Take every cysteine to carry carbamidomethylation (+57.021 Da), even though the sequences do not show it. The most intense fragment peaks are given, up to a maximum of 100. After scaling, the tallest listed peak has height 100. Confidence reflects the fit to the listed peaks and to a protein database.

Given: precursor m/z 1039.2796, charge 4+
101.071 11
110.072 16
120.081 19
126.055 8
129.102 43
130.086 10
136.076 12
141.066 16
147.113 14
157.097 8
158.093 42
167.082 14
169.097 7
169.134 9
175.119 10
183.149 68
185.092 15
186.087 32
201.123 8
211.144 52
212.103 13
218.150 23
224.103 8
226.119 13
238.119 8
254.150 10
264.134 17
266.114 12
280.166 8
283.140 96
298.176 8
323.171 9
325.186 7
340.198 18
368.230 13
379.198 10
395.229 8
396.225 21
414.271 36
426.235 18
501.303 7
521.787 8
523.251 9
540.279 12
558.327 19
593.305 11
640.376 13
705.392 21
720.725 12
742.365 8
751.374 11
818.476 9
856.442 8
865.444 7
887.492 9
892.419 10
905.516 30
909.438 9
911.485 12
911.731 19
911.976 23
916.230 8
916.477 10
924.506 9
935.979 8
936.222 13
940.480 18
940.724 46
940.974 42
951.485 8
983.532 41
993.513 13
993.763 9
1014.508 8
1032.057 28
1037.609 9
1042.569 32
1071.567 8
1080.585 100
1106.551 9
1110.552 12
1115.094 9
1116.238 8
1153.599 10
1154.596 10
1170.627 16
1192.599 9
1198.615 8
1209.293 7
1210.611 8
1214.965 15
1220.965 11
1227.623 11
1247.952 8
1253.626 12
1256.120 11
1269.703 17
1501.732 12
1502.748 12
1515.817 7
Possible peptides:
- NAPLPSLQNGPNTPNKPSS(+79.97)PPPPQQFVVQHSLFGSPVAK (65%)
- NAPLPS(+79.97)LQNGPNTPNKPSSPPPPQQFVVQHSLFGSPVAK (20%)
- NAPLPSLQNGPNT(+79.97)PNKPSSPPPPQQFVVQHSLFGSPVAK (10%)
Protein: Myocardin-related transcription factor B (MRTFB, Q9ULH7)
Location: 829-867
Species: Homo sapiens
Precursor neutral mass: 4153.089 Da
Assigned peaks for the first candidate: {"101.071": "imm(Q)", "110.072": "imm(H)", "120.081": "imm(F)", "129.102": "y1-18", "130.086": "y1-17", "147.113": "y1", "157.097": "int(PS-28)", "158.093": "a2", "167.082": "int(PS-18)", "169.097": "int(AP)", "183.149": "int(PL-28)", "185.092": "int(PS)", "186.087": "b2", "201.123": "y2-17", "211.144": "int(PL)", "212.103": "int(PN)", "218.150": "y2", "226.119": "int(PQ)", "266.114": "b3-17", "280.166": "int(LPS-18)", "283.140": "b3", "298.176": "int(LPS)", "323.171": "int(PPQ)", "340.198": "int(PNK)", "368.230": "a4", "379.198": "b4-17", "395.229": "int(PLPS)", "396.225": "b4", "414.271": "y4", "426.235": "int(PSLQ)", "501.303": "y5", "521.787": "y10^2", "540.279": "int(PSLQN)", "558.327": "y6", "705.392": "y7", "720.725": "y20^3", "818.476": "y8", "887.492": "y9-18", "905.516": "y9", "983.532": "y18^2", "1032.057": "y19^2", "1042.569": "y10", "1071.567": "b11-18", "1080.585": "y20^2", "1115.094": "y21-98^2", "1153.599": "y11-17", "1154.596": "y11-17 iso1", "1170.627": "y11", "1253.626": "y35^3", "1269.703": "y12"}

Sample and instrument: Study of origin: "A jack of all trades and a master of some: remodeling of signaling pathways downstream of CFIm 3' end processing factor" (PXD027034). The sample material stems from Homo sapiens. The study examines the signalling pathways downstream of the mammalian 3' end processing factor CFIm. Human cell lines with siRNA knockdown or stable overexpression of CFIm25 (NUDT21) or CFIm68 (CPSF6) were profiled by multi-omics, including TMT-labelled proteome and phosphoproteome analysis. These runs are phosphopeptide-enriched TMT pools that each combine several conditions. Recorded for this sample: material: cultured cells (cell line). Tandem mass spectra were obtained on Q Exactive HF.